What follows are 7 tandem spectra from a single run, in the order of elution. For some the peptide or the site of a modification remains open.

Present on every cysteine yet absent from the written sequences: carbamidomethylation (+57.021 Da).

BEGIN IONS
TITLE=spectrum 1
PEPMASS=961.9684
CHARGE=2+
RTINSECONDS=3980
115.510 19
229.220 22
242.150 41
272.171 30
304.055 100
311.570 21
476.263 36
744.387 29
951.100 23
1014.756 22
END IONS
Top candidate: LQEADTENGFILDGFPR selected as M+1 (about even)
Matched peaks: [(242.150, "b2"), (272.171, "y2"), (476.263, "y4")]

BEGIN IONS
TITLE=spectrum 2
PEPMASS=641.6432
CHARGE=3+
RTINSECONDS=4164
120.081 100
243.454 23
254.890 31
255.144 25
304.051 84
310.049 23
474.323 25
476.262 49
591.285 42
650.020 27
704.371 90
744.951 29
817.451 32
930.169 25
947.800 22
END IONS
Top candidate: LQEADTEN[Deamidated]GFILDGFPR (more likely than not); alternatively LQ[Deamidated]EADTENGFILDGFPR (less likely)
Matched peaks, assuming the first: [(120.081, "immonium F"), (255.144, "y2-NH3"), (476.262, "y4"), (591.285, "y5"), (704.371, "y6"), (817.451, "y7")]

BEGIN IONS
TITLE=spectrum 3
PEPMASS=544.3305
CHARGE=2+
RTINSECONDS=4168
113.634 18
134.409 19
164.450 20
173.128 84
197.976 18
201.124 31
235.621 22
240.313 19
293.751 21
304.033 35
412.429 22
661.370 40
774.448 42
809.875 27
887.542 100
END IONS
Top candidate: TVILMELIR (highly likely)
Matched peaks: [(173.128, "a2"), (201.124, "b2"), (661.370, "y5"), (774.448, "y6"), (887.542, "y7")]

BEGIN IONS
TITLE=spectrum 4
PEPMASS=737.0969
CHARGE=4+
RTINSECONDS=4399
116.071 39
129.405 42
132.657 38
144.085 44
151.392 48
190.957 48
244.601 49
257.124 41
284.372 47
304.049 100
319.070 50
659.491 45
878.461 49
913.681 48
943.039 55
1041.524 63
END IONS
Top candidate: STSGDTHLGGDDYDLALANYLADEFRK selected as M+1 (about even)
Matched peaks: [(878.461, "y7"), (1041.524, "y8")]

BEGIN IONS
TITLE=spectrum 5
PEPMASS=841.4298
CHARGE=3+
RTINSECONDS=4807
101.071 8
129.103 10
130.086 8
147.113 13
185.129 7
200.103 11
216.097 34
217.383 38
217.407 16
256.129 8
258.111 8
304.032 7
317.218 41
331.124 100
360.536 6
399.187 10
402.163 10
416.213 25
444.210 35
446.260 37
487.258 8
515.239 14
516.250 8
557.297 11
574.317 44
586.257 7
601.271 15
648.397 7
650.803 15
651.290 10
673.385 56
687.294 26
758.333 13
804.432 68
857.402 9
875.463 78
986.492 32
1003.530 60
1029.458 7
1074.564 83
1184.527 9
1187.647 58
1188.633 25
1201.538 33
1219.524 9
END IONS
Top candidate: TNDIAGDGTTTATVLAQAM[Oxidation]VQEGLK selected as M+1 (highly likely)
Matched peaks: [(101.071, "immonium Q"), (129.103, "y1-H2O"), (130.086, "y1-NH3"), (147.113, "y1"), (185.129, "int. IA"), (200.103, "int. AQ"), (216.097, "b2"), (317.218, "y3"), (331.124, "b3"), (416.213, "a4"), (444.210, "b4"), (446.260, "y4"), (515.239, "b5"), (557.297, "y5-NH3"), (574.317, "y5"), (673.385, "y6"), (687.294, "b7"), (1029.458, "b11-H2O"), (1201.538, "b13-H2O")]

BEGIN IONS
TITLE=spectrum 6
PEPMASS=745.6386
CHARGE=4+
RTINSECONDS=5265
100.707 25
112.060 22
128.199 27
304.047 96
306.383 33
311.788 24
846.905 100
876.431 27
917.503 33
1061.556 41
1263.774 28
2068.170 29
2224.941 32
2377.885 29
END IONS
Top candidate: YKDLQDIIAILGMEELSEDDKLTVAR selected as M+1 (about even); alternatively YKDLQ[Deamidated]DIIAILGMEELSEDDKLTVAR (less likely)
Matched peaks, assuming the first: [(846.905, "y15++"), (876.431, "b7"), (917.503, "y8")]

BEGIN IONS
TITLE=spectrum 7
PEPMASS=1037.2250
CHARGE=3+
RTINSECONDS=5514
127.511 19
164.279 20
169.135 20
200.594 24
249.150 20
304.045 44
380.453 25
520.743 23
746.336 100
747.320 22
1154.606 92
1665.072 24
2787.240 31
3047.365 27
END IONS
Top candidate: IVGIDLGTTNSVIAVVESGEPVVIPNSEGSR selected as M+1 (about even)
Matched peaks: [(746.336, "y7"), (1154.606, "y11")]

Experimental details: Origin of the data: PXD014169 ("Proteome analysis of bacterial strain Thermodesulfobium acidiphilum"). organism=Thermodesulfobium acidiphilum. Sample conditions: run type: fraction series; strain: 3127-1; material: cells; extract: tryptic peptides, SCX fractionated. The peptides come from proteins digested with trypsin. Setup: Q Exactive, HCD.